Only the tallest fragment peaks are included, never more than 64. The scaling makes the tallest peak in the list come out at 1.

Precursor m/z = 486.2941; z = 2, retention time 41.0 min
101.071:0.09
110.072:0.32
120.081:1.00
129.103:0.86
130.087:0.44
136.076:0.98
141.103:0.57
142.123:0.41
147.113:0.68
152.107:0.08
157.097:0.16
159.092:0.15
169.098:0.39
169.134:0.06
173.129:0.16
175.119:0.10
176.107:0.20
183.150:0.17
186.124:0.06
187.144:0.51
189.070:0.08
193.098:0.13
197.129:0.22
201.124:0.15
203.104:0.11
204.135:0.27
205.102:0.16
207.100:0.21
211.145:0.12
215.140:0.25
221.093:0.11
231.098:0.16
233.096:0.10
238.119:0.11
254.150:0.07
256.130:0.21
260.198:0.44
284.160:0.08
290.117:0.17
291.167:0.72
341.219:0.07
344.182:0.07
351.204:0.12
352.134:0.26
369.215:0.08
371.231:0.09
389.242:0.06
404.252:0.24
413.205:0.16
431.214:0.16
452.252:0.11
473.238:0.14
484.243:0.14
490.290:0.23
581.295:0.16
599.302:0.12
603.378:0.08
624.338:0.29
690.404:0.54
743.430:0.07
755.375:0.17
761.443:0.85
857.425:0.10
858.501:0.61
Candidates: {"LPASITEIK": "confident, 99%"}
Molecular formula: C44H78N10O14 | From protein: Leucine-rich repeat domain-containing protein (TPHV1_40043, A0A0B7GZZ6) | Position in protein: 607-615 | Precursor neutral mass: 970.574 Da | Order not fixed by the main ion series: none
Fragment annotation:
101.071:0.09 unassigned
110.072:0.32 unassigned
120.081:1.00 unassigned
129.103:0.86 y1-H2O
130.087:0.44 y1-NH3
136.076:0.98 unassigned
141.103:0.57 unassigned
142.123:0.41 unassigned
147.113:0.68 y1
152.107:0.08 unassigned
157.097:0.16 unassigned
159.092:0.15 unassigned
169.098:0.39 unassigned
169.134:0.06 unassigned
173.129:0.16 unassigned
175.119:0.10 unassigned
176.107:0.20 unassigned
183.150:0.17 a2
186.124:0.06 unassigned
187.144:0.51 unassigned
189.070:0.08 unassigned
193.098:0.13 unassigned
197.129:0.22 unassigned
201.124:0.15 unassigned
203.104:0.11 unassigned
204.135:0.27 unassigned
205.102:0.16 unassigned
207.100:0.21 unassigned
211.145:0.12 b2
215.140:0.25 unassigned
221.093:0.11 unassigned
231.098:0.16 unassigned
233.096:0.10 unassigned
238.119:0.11 PAS-H2O internal
254.150:0.07 unassigned
256.130:0.21 PAS internal
260.198:0.44 y2
284.160:0.08 unassigned
290.117:0.17 unassigned
291.167:0.72 unassigned
341.219:0.07 a4
344.182:0.07 ITE internal
351.204:0.12 b4-H2O
352.134:0.26 unassigned
369.215:0.08 b4
371.231:0.09 y3-H2O
389.242:0.06 y3
404.252:0.24 unassigned
413.205:0.16 unassigned
431.214:0.16 SITE internal
452.252:0.11 unassigned
473.238:0.14 unassigned
484.243:0.14 unassigned
490.290:0.23 y4
581.295:0.16 unassigned
599.302:0.12 PASITE internal
603.378:0.08 y5
624.338:0.29 unassigned
690.404:0.54 y6
743.430:0.07 y7-H2O
755.375:0.17 unassigned
761.443:0.85 y7
857.425:0.10 unassigned
858.501:0.61 y8
Probably mixed in: ITMGYLSGK (2+), giving y2 204.135, b2 215.140, y3 291.167, y4 404.252, y6 624.338, y7 755.375

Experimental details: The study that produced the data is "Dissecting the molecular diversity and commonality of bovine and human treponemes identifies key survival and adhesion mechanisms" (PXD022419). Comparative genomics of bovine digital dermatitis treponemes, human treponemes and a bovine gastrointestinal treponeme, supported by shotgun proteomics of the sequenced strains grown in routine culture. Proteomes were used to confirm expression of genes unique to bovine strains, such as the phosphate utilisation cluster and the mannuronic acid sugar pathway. Sample conditions: material: cell pellet. Cleaved with trypsin. Measured on Q Exactive.